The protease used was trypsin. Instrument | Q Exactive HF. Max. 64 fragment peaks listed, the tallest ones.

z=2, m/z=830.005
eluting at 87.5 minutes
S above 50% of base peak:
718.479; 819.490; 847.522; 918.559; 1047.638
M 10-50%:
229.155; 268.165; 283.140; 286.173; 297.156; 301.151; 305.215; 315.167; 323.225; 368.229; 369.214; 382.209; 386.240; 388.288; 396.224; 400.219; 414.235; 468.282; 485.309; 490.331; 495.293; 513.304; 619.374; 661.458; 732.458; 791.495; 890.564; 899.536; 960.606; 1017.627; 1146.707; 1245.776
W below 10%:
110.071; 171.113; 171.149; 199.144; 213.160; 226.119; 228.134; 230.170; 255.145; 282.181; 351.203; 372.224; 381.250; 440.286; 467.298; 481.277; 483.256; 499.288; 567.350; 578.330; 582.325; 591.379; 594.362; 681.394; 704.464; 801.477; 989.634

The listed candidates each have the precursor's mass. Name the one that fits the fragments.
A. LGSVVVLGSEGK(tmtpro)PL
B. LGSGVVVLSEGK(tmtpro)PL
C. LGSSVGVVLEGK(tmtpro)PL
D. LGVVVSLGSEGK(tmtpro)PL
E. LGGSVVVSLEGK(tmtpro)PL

Final answer: E, LGGSVVVSLEGK(tmtpro)PL. Series b and y, matched ions: 5 for A, 11 for B, 6 for C, 5 for D and 13 for E.

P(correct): 0.99
Peaks accounted for: {"171.113": "b(2)", "228.134": "b(3)", "229.155": "y(2)", "297.156": "b(4)-18", "301.151": "GGSV internal", "305.215": "whole tag", "315.167": "b(4)", "386.240": "a(5)", "396.224": "b(5)-18", "414.235": "b(5)", "485.309": "a(6)", "495.293": "b(6)-18", "513.304": "b(6)", "594.362": "b(7)-18", "619.374": "EGK(tmtpro) internal", "661.458": "y(3)", "681.394": "b(8)-18", "718.479": "y(4)", "732.458": "LEGK(tmtpro) internal", "847.522": "y(5)", "960.606": "y(6)", "1047.638": "y(7)", "1146.707": "y(8)", "1245.776": "y(9)"}